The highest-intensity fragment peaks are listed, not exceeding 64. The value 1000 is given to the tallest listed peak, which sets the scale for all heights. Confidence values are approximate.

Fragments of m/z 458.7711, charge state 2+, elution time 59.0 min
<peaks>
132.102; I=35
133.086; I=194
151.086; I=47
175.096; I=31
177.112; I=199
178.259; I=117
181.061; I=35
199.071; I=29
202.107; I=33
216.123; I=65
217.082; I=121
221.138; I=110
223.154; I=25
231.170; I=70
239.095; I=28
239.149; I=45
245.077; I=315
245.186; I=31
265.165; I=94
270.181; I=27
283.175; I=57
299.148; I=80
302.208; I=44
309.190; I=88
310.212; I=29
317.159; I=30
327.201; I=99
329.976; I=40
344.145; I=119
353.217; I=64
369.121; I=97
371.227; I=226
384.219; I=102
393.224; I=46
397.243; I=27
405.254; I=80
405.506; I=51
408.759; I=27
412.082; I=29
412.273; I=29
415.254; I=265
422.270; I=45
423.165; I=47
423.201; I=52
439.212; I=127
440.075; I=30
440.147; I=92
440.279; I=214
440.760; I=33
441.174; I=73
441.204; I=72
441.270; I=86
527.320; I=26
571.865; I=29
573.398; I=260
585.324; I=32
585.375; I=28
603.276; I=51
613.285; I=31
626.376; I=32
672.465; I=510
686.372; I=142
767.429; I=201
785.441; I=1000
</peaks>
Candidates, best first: {"DEVKITVI": "98%"}
Modifications: none; Mass error: -0.1 ppm; Explained intensity: 45%; Backbone bonds with an ion: 5 of 7; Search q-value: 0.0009; Source protein: Golgin subfamily A member 2 (GOLGA2, Q08379); Protein's organism: Homo sapiens; Precursor neutral mass: 915.528 Da
Identified fragments:
132.102	y1
217.082	a2
231.170	y2
245.077	b2
344.145	b3
384.219	b7-H2O++
393.224	b7++
573.398	y5
585.324	b5
672.465	y6
686.372	b6
767.429	b7-H2O
785.441	b7

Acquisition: Species sampled: Homo sapiens. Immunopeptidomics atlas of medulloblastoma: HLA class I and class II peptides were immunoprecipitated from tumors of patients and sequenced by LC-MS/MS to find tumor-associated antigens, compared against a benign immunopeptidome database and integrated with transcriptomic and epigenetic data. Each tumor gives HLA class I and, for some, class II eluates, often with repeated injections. Sample conditions: material: brain tumor tissue; clinical group: medulloblastoma; extract: HLA class I immunoprecipitation (W6/32). No protease step here; the peptides were measured undigested. Instrument = Orbitrap Fusion Lumos; fragmentation = CID.